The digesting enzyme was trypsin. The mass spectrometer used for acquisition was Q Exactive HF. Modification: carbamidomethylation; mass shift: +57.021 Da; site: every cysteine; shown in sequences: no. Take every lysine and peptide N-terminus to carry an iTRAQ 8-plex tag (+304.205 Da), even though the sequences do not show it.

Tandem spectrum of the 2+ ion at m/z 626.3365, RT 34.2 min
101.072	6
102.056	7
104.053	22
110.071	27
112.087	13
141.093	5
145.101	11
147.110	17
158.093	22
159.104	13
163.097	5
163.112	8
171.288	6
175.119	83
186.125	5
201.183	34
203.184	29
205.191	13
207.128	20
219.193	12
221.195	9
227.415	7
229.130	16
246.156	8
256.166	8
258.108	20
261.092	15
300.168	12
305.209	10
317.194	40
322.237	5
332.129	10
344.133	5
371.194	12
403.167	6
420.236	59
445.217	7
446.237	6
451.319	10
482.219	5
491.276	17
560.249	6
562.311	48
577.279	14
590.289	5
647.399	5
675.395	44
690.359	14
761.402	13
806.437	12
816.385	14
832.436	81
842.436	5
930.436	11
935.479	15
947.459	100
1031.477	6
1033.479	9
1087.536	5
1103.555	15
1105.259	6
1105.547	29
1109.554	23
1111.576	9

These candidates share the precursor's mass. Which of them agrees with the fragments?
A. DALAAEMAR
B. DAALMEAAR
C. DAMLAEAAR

B, i.e. DAALMEAAR. Matches (b and y ions) = 8 for A, 14 for B and 10 for C.

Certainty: 0.99
Fragment annotation: 175.12: y1, 832.44: y8, 420.24: b1, 562.31: b3, 675.40: b4, 317.19: y3, 158.09: y1-NH3, 104.05: imm(M), 491.28: b2, 229.13: y2-NH3, 261.09: internal-ME, 935.48: b6, 690.36: y6, 577.28: y5, 112.09: imm(R-NH3), 761.40: y7, 806.44: b5, 300.17: y3-NH3, 332.13: internal-MEA, 256.17: internal-AAL, 246.16: y2, 102.06: imm(E), 446.24: y4, 403.17: internal-MEAA, 560.25: y5-NH3, 647.40: a4